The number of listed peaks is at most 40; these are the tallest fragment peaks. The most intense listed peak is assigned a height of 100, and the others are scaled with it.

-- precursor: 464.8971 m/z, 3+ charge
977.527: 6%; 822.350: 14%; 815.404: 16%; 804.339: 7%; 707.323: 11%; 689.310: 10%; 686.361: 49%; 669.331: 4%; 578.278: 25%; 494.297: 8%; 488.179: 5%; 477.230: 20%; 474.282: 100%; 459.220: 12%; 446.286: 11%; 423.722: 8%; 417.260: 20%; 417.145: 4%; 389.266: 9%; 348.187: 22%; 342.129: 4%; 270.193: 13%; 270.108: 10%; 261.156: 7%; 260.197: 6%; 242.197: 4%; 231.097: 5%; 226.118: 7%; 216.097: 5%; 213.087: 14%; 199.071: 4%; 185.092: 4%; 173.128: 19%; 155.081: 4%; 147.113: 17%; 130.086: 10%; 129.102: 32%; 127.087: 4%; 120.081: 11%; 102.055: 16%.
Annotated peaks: b(4)+ at 474.282; b(6)+ at 686.361; y(1)-H2O+ at 129.102; y(5)+ at 578.278; y(3)+ at 348.187; y(4)+ at 477.230; b(3)+ at 417.260; y(1)+ at 147.113; imm. E at 102.055; b(7)+ at 815.404; y(7)+ at 822.350; internal PD at 213.087; b(2)+ at 270.193; p-NH3+++ at 459.220; imm. F at 120.081; y(6)+ at 707.323; a(4)+ at 446.286; y(6)-H2O+ at 689.310; internal GPD at 270.108; y(1)-NH3+ at 130.086; a(3)+ at 389.266; y(2)+ at 261.156; y(7)-H2O+ at 804.339; internal ET at 231.097; internal PDE at 342.129; a(2)+ at 242.197; internal PD-CO at 185.092; internal GP at 155.081; b(6)-NH3+ at 669.331; b(2)-NH3++ at 127.087
Suggested sequence: RLFGPDETESNK, 99%
Modified residues: none; Precursor error: +1.0 ppm; Cleavages seen: 10 of 11; Source protein: Phosphoketolase (SMACR_06396, A0A8S8ZI62); Cleavage: one end was not made by the enzyme; Residues the ladder does not order: R1-L2

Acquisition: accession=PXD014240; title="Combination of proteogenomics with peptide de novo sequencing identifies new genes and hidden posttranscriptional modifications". Sample origin: Sordaria macrospora. The protease used was trypsin.